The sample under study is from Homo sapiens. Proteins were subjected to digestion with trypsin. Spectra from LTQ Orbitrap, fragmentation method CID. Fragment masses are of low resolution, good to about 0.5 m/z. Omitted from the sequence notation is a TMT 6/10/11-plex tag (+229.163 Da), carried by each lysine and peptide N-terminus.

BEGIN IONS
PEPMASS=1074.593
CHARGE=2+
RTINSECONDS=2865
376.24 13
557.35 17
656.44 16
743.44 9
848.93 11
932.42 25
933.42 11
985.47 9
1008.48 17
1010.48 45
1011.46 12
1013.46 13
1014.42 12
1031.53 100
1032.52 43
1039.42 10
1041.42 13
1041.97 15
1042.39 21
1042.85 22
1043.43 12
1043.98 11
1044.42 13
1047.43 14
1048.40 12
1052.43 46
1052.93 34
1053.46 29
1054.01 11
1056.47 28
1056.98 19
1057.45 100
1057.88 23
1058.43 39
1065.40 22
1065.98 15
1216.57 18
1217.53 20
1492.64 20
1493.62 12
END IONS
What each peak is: 376.24 = y1 | 557.35 = b3 | 656.44 = b4 | 743.44 = b5 | 932.42 = y6 | 933.42 = y6 13C | 1047.43 = y7 | 1048.40 = y7 13C | 1065.40 = precursor-18^2 | 1216.57 = b10 | 1217.53 = y9 | 1492.64 = y12 | 1493.62 = y12 13C
Top candidate: TLLVSTSAVDNNEAQK [90%]
Mods: only the fixed ones
Elemental formula: C86[13C]8H160N22[15N]2O32
Theoretical neutral mass: 2147.1840 Da
Bond coverage: 7 of 15
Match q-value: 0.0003
Protein match: RNA-binding protein 26 (RBM26, Q5T8P6)
Residues: 710-725
Observed mass: 2147.171 Da
Residues the ladder does not order: T1-L3, T6-S7, A8-V9, N11-Q15